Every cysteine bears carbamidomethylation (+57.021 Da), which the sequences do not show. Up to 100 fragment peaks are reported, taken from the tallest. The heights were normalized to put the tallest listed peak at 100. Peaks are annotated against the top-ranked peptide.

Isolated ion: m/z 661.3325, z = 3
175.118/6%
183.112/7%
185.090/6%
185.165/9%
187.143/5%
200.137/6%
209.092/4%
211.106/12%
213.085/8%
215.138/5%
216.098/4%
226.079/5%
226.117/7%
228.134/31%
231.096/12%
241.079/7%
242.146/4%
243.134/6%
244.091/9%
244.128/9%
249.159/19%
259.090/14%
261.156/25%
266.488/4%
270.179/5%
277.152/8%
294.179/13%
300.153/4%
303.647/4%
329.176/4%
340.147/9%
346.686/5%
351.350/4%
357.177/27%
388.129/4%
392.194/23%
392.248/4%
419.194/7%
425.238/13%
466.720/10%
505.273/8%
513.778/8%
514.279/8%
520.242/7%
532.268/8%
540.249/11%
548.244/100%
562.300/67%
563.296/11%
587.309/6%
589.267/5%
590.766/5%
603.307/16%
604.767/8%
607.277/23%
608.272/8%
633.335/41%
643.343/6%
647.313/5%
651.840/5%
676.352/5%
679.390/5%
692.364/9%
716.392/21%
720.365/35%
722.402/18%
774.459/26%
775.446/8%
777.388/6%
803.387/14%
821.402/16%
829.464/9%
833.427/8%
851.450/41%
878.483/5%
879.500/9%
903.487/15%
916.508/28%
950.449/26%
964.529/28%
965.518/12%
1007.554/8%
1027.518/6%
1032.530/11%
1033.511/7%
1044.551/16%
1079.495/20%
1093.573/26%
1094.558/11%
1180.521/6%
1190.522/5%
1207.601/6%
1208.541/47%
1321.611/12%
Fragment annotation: y(5)+ 562.300 | b(10)+ 1208.541 | b(6)+ 720.365 | b(8)+ 950.449 | y(7)+ 774.459 | y(2)+ 261.156 | y(3)+ 392.194 | b(5)+ 607.277 | b(9)+ 1079.495 | b(7)+ 821.402 | y(8)+ 903.487 | b(7)-H2O+ 803.387 | b(11)+ 1321.611 | y(9)+ 1032.530 | b(9)++ 540.249 | b(8)-H2O++ 466.720 | a(6)+ 692.364 | y(2)-NH3+ 244.128 | y(4)+ 505.273 | b(10)++ 604.767 | b(10)-H2O+ 1190.522 | internal-LVG 270.179 | b(5)-H2O+ 589.267 | internal-EEE 388.129
Assignment: FRSDTITEEELVGLMNK
Probability correct: 0.99
PTMs: none
Share of listed intensity explained: 35%
Bonds covered: 11 of 16
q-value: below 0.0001
Residues the ladder does not order: F1-T5, N16-K17
Apparently also in the isolation window: YLQSLLAEVER, charge 2, m/z 660.86; its peaks: y(1)+ 175.118 | b(2)+ 277.152 | y(4)+ 532.268 | y(5)+ 603.307 | y(6)+ 716.392 | y(8)+ 916.508

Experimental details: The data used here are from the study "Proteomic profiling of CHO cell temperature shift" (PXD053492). Species of origin: Cricetulus griseus. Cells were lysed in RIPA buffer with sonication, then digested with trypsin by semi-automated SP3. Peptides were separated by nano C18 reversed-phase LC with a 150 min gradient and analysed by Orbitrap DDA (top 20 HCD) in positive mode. Digestion was done with trypsin. Instrument: Orbitrap Eclipse (fragmentation by HCD).